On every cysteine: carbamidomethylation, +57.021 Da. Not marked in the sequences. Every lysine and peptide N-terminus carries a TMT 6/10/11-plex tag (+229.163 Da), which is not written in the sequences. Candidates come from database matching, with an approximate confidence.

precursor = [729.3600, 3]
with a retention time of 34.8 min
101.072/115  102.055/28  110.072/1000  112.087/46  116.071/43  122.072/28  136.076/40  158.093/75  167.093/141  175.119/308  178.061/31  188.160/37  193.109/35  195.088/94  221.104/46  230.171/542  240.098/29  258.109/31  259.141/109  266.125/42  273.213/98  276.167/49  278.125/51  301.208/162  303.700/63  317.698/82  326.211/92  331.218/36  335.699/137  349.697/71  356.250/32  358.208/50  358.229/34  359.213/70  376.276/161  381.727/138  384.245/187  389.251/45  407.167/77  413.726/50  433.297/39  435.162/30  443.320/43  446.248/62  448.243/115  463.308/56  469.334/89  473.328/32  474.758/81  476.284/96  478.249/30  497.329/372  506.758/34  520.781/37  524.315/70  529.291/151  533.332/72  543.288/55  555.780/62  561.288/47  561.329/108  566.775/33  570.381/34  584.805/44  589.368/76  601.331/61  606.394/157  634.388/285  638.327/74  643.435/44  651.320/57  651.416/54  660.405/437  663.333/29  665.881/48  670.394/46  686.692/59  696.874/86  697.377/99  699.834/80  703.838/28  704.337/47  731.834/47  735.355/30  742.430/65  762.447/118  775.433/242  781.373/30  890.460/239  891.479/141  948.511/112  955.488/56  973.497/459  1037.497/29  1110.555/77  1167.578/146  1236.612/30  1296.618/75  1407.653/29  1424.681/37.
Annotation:
ion	m/z
y1+	175.119
y2+	276.167
y3+	389.251
y4+	476.284
y5+	589.368
y6+	660.405
y7+	775.433
y8+	890.460
y9+	1037.497
b1+	301.208
b2+	448.243
b3+	561.329
b4++	349.697
b5++	413.726
b6+	955.488
b6++	478.249
b7++	506.758
y1-NH3+	158.093
y2-NH3+	259.141
y9-CH4SO+	973.497
y10-CH4SO+	1110.555
y11-CH4SO+	1167.578
y12-CH4SO+	1296.618
y13-CH4SO+	1424.681
b2-CH4SO+	384.245
b3-CH4SO+	497.329
b4-CH4SO+	634.388
b5-CH4SO+	762.447
b7-CH4SO+	948.511
b8-NH3++	566.775
a1+	273.213
a3+	533.332
imm(Q)	101.072
imm(E)	102.055
imm(H)	110.072
imm(R-NH3)	112.087
cleaved tag	230.171
Shortlist:
  AM[+15.9949]LHQEGHM[+15.9949]DDALSLTR 0.99
PTMs: oxidation on M2 and oxidation on M9
Matched intensity: 61%
Protein match: Ryanodine receptor 1 (Ryr1, E9PZQ0)
Position in protein: 377-393
Residues whose order the peaks leave open: none

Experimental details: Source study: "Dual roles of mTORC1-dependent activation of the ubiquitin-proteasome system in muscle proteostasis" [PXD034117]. The sample derives from Mus musculus. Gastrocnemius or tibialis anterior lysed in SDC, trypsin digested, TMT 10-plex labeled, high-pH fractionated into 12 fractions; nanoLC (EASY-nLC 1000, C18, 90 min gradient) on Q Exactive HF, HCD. The sample: material: skeletal muscle. The digesting enzyme was trypsin. The measurements were made on Q Exactive HF.